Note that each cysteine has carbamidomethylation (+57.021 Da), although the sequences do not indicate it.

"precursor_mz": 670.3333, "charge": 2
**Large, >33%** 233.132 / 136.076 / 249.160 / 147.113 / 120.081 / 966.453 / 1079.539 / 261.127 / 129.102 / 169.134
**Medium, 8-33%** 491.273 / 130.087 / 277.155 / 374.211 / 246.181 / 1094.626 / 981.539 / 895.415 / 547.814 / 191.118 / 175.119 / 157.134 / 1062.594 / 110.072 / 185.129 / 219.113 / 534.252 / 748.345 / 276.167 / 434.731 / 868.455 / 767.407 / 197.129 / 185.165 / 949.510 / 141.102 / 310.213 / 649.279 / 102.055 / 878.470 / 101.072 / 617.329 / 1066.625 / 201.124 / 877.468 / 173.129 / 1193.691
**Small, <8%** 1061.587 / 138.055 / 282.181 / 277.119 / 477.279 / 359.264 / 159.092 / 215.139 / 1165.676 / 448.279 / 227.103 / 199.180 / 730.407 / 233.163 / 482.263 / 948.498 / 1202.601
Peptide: M[Oxidation]ILAFVDEETR
Conf.: confident
Mods: oxidation on M1 | Molecular formula: C58H94N14O20S | Precursor mass error: +2.3 ppm | Share of listed intensity explained: 34% | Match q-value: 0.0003 | Source protein: Calsequestrin (csq-1, Q20203) | Observed mass: 1338.652 Da | Residues whose order the peaks leave open: M1-I2
Matched peaks:
102.06  imm E
120.08  imm F
175.12  y1
197.13  b2-CH4SO
233.13  a2
261.13  b2
276.17  y2
310.21  b3-CH4SO
374.21  b3
534.25  y4
649.28  y5
748.35  y6
895.42  y7
966.45  y8
1079.54  y9
Probable second peptide in the scan: YILASNLDSTLK [z=2] - y1 147.11, b2 277.16, y4 448.28, y8 877.47, y9 948.50, y10 1061.59

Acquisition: Species in the dataset: Caenorhabditis elegans and Homo sapiens. Proteins were proteolysed with trypsin. MS instrument: Q Exactive HF | fragmentation: HCD.